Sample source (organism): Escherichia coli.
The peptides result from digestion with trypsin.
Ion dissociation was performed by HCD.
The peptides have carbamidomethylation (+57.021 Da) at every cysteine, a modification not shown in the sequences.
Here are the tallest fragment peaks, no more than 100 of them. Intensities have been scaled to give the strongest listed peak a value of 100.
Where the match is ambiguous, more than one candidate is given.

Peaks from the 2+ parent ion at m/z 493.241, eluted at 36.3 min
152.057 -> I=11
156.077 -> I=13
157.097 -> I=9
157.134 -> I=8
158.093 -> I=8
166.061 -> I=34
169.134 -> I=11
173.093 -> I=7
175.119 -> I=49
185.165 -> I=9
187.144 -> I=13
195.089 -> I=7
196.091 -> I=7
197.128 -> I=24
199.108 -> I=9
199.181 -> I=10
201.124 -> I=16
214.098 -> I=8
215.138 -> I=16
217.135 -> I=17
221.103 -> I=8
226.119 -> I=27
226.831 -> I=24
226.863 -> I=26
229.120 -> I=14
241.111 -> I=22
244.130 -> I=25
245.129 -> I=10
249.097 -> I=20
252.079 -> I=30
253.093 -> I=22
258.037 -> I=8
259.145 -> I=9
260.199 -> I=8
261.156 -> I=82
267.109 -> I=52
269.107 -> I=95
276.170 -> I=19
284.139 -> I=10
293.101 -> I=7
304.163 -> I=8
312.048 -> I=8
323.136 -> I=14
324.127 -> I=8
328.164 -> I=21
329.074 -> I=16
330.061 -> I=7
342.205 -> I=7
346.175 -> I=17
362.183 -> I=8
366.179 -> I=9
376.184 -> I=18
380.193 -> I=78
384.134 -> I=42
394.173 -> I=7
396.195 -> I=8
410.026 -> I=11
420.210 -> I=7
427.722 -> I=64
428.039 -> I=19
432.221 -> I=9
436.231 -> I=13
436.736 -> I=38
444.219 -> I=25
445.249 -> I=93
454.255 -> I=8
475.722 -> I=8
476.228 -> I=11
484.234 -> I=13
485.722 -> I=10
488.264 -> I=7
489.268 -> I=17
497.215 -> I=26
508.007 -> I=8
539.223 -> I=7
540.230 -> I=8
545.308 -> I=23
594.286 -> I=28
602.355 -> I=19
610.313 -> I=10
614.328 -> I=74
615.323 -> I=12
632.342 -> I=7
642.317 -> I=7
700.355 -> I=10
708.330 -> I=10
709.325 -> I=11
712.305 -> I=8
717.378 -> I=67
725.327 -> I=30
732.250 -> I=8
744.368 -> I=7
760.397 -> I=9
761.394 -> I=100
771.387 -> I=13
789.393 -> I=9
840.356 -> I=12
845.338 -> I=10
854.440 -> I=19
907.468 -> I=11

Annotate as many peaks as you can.
241.111 is a2 | 244.130 is y2-NH3 | 261.156 is y2 | 269.107 is b2 | 342.205 is internal DLL | 366.179 is internal HDL | 376.184 is y3 | 384.134 is b3 | 427.722 is y7++ | 484.234 is p-H2O++ | 489.268 is y4 | 497.215 is b4 | 602.355 is y5 | 700.355 is y6-NH3 | 717.378 is y6 | 725.327 is b6 | 854.440 is y7

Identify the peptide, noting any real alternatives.
  MHDLLDNK | very strong, 99%

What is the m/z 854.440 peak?
The peak at m/z 854.440 is the ion y7, which here means the last 7 residues (HDLLDNK), charge 1+.

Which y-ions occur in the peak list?
y2, y3, y4, y5, y6 and y7.

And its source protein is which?
Uncharacterized protein YqcC (yqcC, Q46919), residues 59 to 66.